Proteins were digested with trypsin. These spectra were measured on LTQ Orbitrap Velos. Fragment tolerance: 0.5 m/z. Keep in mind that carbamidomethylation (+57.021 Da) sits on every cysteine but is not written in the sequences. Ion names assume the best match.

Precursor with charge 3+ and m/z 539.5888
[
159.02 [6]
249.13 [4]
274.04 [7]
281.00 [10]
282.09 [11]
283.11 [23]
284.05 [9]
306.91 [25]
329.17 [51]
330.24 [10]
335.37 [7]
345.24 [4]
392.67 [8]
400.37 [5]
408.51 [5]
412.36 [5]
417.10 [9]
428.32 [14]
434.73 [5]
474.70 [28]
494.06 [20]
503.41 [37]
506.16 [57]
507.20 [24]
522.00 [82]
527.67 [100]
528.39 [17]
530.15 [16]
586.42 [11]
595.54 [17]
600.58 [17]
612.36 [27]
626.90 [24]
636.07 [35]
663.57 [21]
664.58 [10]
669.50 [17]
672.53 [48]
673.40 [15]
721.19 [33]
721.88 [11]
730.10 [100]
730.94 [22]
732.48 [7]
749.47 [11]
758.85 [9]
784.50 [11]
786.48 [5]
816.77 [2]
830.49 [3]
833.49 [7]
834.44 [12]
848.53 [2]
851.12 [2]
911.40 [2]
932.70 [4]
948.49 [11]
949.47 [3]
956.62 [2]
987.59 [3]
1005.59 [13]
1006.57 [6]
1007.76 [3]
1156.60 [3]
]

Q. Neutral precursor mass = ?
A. Neutral mass: 1615.745 Da; formula: (m/z − 1.00728) × 3.

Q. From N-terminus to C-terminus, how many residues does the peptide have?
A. Its length is 17 residues.

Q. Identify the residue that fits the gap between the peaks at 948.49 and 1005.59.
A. gap=57.10; residue=glycine (G); residue mass=57.02

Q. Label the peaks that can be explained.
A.
329.17,y_3
428.32,y_4
612.36,y_6
306.91,y_6++
669.50,y_7
335.37,y_7++
784.50,y_8
392.67,y_8++
956.62,y_10
600.58,y_12++
672.53,y_14++
730.10,y_15++
758.85,y_16++
506.16,y_16+++
159.02,b_2
274.04,b_3
732.48,b_8
833.49,b_9
417.10,b_9++
948.49,b_10
474.70,b_10++
1005.59,b_11
503.41,b_11++
595.54,b_13++
721.88,b_16++
663.57,y_14-H2O++
749.47,y_16-H2O++
586.42,b_13-H2O++
636.07,b_14-H2O++
949.47,b_10 M+1
1006.57,b_11 M+1

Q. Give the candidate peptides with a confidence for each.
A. TGDGSDKATDGPSVGPR (99%)